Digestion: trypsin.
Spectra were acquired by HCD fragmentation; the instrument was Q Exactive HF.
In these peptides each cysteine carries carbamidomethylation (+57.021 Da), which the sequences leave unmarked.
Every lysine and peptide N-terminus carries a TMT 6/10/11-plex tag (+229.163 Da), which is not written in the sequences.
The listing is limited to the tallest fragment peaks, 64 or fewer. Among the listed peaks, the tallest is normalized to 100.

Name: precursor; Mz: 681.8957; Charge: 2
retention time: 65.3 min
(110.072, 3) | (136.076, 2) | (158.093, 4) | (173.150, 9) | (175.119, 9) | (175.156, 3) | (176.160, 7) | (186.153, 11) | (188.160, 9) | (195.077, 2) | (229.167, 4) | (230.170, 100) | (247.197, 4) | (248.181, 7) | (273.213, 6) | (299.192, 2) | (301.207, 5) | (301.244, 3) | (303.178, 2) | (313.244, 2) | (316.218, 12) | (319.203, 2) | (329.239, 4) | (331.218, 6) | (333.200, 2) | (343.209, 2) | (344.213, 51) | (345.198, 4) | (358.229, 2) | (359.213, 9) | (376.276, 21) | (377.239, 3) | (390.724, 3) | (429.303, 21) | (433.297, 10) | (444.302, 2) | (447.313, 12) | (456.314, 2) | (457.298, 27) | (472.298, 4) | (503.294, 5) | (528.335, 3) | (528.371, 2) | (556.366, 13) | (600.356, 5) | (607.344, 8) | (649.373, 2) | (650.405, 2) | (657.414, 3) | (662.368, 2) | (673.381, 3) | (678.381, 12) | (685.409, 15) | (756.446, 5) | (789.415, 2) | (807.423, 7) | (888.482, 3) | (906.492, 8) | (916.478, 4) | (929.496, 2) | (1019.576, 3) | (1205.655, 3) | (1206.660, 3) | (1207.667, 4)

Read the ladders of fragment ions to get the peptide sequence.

Precursor at m/z 681.8957 and 2+, hence neutral mass 1361.777 Da.

y series, C-terminal end first, starting from the mass of water plus a proton (19.018):
y1 376.276: +357.258 = K(+229.16)
y2 447.313: +71.037 = A
y3 607.344: +160.031 = C(+57.02)
y4 678.381: +71.037 = A
y5 807.423: +129.042 = E
y6 906.492: +99.069 = V
y7 1019.576: +113.084 = L/I
Intact peptide (MH+) less the final y ion: 343.21 = N with the terminal +229.16

Take a proton (1.007) as the start and read the b series from the N-terminus:
b1 344.213: +343.206 = N with the terminal +229.16
b2 457.298: +113.085 = L/I
b3 556.366: +99.068 = V
b4 685.409: +129.043 = E
b5 756.446: +71.037 = A
b6 916.478: +160.032 = C(+57.02)
MH+ minus water minus the last b ion: 428.30 = a gap that could be A + K(+229.16)

This spectrum was matched to NIVEACAK, which has a computed mass of 1361.774 Da. Caveat: nothing in these steps tells L from I.

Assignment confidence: 99%
Peak identities: 230.170 tag ion | 316.218 a1+ | 344.213 b1+ | 376.276 y1+ | 429.303 a2+ | 447.313 y2+ | 457.298 b2+ | 528.371 a3+ | 556.366 b3+ | 607.344 y3+ | 657.414 a4+ | 673.381 p-NH3++ | 678.381 y4+ | 685.409 b4+ | 756.446 b5+ | 789.415 y5-H2O+ | 807.423 y5+ | 888.482 y6-H2O+ | 906.492 y6+ | 916.478 b6+ | 1019.576 y7+